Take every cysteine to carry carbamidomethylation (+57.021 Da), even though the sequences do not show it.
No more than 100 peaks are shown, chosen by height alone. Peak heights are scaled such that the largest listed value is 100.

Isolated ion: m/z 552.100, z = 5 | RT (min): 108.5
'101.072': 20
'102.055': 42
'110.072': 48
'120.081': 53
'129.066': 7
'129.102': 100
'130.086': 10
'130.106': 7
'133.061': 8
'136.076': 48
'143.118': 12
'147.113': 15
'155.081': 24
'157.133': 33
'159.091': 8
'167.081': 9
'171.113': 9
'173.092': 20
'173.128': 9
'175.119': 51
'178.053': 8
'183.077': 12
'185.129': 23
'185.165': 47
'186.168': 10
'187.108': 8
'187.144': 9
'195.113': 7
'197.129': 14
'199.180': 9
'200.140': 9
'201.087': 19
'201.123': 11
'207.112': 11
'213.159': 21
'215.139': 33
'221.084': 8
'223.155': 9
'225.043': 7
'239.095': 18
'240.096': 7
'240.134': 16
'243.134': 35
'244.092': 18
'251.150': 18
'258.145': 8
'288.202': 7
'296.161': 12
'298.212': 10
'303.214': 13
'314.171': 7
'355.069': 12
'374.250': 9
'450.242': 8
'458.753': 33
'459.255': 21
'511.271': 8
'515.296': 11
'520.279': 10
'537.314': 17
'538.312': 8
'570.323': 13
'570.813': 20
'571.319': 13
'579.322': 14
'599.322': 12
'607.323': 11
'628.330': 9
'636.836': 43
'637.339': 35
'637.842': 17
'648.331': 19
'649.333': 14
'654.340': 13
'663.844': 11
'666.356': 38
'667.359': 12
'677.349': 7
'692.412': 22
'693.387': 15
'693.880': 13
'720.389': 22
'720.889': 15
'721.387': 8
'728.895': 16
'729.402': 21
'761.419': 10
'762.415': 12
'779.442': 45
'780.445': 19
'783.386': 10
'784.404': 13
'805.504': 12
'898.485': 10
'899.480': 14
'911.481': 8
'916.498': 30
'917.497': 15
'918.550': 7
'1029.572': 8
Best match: EALEKTEKQLEAIDQLHLEYAKR selected as M+1 [90%]
Species: Homo sapiens; Order not fixed by the main ion series: E1-A2, E4-E11
Fragment matches:
- y(1), 175.119
- imm(Y), 136.076
- imm(H), 110.072
- y(6), 779.442
- y(10)^2, 636.836
- a(1), 102.055
- y(5), 666.356
- y(10)^2 isotope, 637.339
- int(LE), 243.134
- y(7)^2, 458.753
- int(AL-CO), 157.133
- int(LE-CO), 215.139
- y(7), 916.498
- int(AL), 185.129
- y(12)-NH3^2, 720.389
- y(7)^2 isotope, 459.255
- y(12)^2 isotope, 729.402
- imm(Q), 101.072
- a(2), 173.092
- y(9)-NH3^2, 570.813
- y(6) isotope, 780.445
- b(2), 201.087
- int(LH), 251.150
- int(DQ), 244.092
- y(10)^2 2nd isotope, 637.842
- y(4), 537.314
- int(EK-H2O), 240.134
- y(12)^2, 728.895
- y(11)^2, 693.387
- y(7) isotope, 917.497
- y(12)-NH3^2 isotope, 720.889
- y(9)^2, 579.322
- y(7)-NH3, 899.480
- y(9)-NH3^2 isotope, 571.319
- b(6)-H2O, 654.340
- y(9)-H2O^2, 570.323
- y(2), 303.214
- b(2)-H2O, 183.077
- b(3)-H2O, 296.161
- y(6)-NH3, 762.415
- y(5) isotope, 667.359
- y(8)^2, 515.296
- y(7)-H2O, 898.485
- b(7)-H2O, 783.386
- int(LH-CO), 223.155
- y(3), 374.250
- y(10)-NH3^2, 628.330
- int(AK), 200.140
- y(7)-NH3^2, 450.242
- b(8)-H2O, 911.481
- int(EK), 258.145
- y(8), 1029.572
- y(12)-NH3^2 2nd isotope, 721.387
- b(3), 314.171
- b(12)-NH3^2, 677.349

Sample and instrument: The sample was prepared from Homo sapiens. Peptides were produced with trypsin as the protease. The experiment used HCD for fragmentation.